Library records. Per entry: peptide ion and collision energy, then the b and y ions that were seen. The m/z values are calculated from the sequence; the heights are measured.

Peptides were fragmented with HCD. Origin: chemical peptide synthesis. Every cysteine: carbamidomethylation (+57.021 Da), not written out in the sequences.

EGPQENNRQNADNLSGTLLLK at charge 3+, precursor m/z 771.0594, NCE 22
147.113	164 y1
373.281	88 y3
412.183	132 b4
527.239	90 b9^2+
584.260	95 b10^2+
619.779	85 b11^2+
644.434	312 y6
677.293	195 b12^2+
731.466	1000 y7
790.856	167 b14^2+
828.955	146 y15^2+
844.550	289 y8
885.977	823 y16^2+
958.593	199 y9
1073.620	289 y10
1144.657	123 y11

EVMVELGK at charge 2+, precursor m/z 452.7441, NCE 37
147.113	263 y1
204.134	1000 y2
229.118	416 b2
317.218	868 y3
360.159	431 b3
446.261	581 y4
459.227	17 b4
545.329	553 y5
676.370	365 y6

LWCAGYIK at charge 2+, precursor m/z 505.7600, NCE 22
147.113	32 y1
260.197	11 y2
300.171	444 b2
356.178	17 y6^2+
423.260	8 y3
449.218	147 y7^2+
460.201	63 b3
480.282	44 y4
531.238	12 b4
551.319	143 y5
711.349	1000 y6
751.323	19 b6
864.407	11 b7
897.429	168 y7

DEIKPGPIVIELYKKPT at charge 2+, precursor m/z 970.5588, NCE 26
217.118	133 y2
245.077	206 b2
345.213	146 y3
358.161	152 b3
473.308	30 y4
486.256	33 b4
531.813	11 b10^2+
583.309	19 b5
596.335	23 b11^2+
636.372	21 y5
640.330	15 b6
652.877	13 b12^2+
727.935	52 y13^2+
749.456	21 y6
791.982	110 y14^2+
798.456	24 b14^2+
848.524	96 y15^2+
850.467	12 b8
862.503	1000 b15^2+
878.498	15 y7
911.030	62 b16^2+
913.045	69 y16^2+
949.535	33 b9
991.582	16 y8
1062.619	15 b10
1090.651	10 y9
1191.662	25 b11
1300.787	10 y11
1304.746	35 b12
1357.809	10 y12
1454.862	117 y13
1467.809	23 b13

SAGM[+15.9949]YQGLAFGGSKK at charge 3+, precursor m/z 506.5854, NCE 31
147.113	142 y1
159.076	610 b2
216.098	191 b3
238.645	49 y5^2+
275.208	55 y2
312.179	330 y6^2+
347.698	140 y7^2+
362.240	46 y3
363.133	121 b4
404.240	23 y8^2+
419.261	129 y4
432.751	74 y9^2+
476.283	874 y5
496.780	74 y10^2+
526.197	45 b5
578.311	560 y11^2+
623.351	828 y6
651.829	144 y12^2+
654.255	38 b6
680.340	1000 y13^2+
694.388	797 y7
711.277	322 b7
715.858	127 y14^2+
807.472	89 y8
824.361	84 b8
864.494	493 y9
895.398	58 b9
992.552	96 y10
1155.616	131 y11

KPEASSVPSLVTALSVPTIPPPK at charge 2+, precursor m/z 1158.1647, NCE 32
226.155	44 b2
244.166	131 y2
341.218	292 y3
355.198	39 b3
426.235	20 b4
438.271	1000 y4
513.267	32 b5
548.306	27 b11^2+
598.830	24 b12^2+
600.299	28 b6
690.890	18 b14^2+
699.367	263 b7
749.456	136 y7
935.556	20 y9
996.536	39 b10
1095.604	49 b11
1380.773	34 b14
1467.805	29 b15
1566.874	86 b16
1616.962	83 y16
1878.058	44 b19

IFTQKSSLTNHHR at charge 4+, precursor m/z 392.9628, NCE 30
175.119	1000 y1
225.122	239 y3^2+
261.160	81 b2
282.143	56 y4^2+
312.178	615 y2
332.667	106 y5^2+
389.209	118 y6^2+
396.716	66 b7^2+
432.725	134 y7^2+
436.897	364 y11^3+
449.237	346 y3
476.241	538 y8^2+
485.920	227 y12^3+
540.289	697 y9^2+
563.280	417 y4
604.318	131 y10^2+
654.842	168 y11^2+
664.327	729 y5
777.411	96 y6
792.425	56 b7
864.443	179 y7
951.476	375 y8
1079.570	61 y9

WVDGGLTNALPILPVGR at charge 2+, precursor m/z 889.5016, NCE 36
175.119	120 y1
232.140	57 y2
286.155	52 b2
331.209	22 y3
428.262	500 y4
541.346	152 y5
751.482	1000 y7
864.567	248 y8
935.604	170 y9
1049.647	201 y10
1150.694	288 y11
1263.778	40 y12
1320.800	67 y13
1377.821	137 y14
1492.848	199 y15
1591.917	31 y16

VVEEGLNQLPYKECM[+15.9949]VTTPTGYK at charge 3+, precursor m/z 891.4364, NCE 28
147.113	74 y1
199.144	570 b2
310.176	31 y2
328.187	157 b3
367.198	48 y3
457.229	74 b4
468.245	28 y4
514.251	78 b5
565.298	413 y5
627.335	95 b6
666.346	105 y6
715.836	113 y12^2+
741.378	52 b7
767.393	250 y7
797.368	60 y13^2+
845.894	1000 y14^2+
866.462	106 y8
869.436	93 b8
902.436	371 y15^2+
966.466	144 y16^2+
982.520	53 b9
1023.487	361 y17^2+
1080.029	111 y18^2+
1108.540	325 y19^2+
1173.061	207 y20^2+
1237.583	362 y21^2+
1302.570	63 y11
1690.781	149 y14

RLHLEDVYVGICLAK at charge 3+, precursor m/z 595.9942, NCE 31
147.113	332 y1
204.129	89 b3^2+
218.150	79 y2
260.671	65 b4^2+
325.193	145 b5^2+
331.234	84 y3
382.706	1000 b6^2+
407.251	195 b3
432.240	336 b7^2+
491.265	190 y4
513.772	139 b8^2+
520.335	51 b4
563.306	52 b9^2+
591.817	66 b10^2+
604.349	105 y5
649.378	71 b5
661.370	765 y6
728.374	72 b12^2+
760.439	423 y7
764.405	526 b6
820.435	49 b14^2+
863.473	422 b7
923.502	270 y8
1022.570	47 y9
1026.537	270 b8
1137.597	57 y10

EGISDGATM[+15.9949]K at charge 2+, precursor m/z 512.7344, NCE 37
147.113	159 y1
187.071	548 b2
294.148	407 y2
300.155	49 b3
395.196	458 y3
523.254	748 y5
638.281	402 y6
725.313	1000 y7
838.398	62 y8
895.419	33 y9

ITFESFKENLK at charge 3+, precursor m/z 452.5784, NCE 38
147.113	920 y1
215.139	297 b2
260.197	294 y2
374.240	503 y3
389.727	154 y6^2+
433.243	260 y7^2+
497.764	212 y8^2+
503.282	702 y4
571.298	275 y9^2+
621.822	168 y10^2+
631.377	735 y5
778.446	354 y6
865.478	1000 y7
994.520	859 y8

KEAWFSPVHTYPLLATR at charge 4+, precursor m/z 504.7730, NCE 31
175.119	224 y1
230.648	78 y4^2+
258.145	21 b2
276.167	168 y2
329.182	25 b3
347.204	982 y3
460.288	1000 y4
515.261	94 b4
536.301	31 y9^2+
541.775	132 b9^2+
573.372	96 y5
592.298	308 b10^2+
634.362	83 y11^2+
662.330	131 b5
670.425	71 y6
673.830	412 b11^2+
677.878	42 y12^2+
722.356	131 b12^2+
778.898	227 b13^2+
934.536	37 y8
945.483	42 b8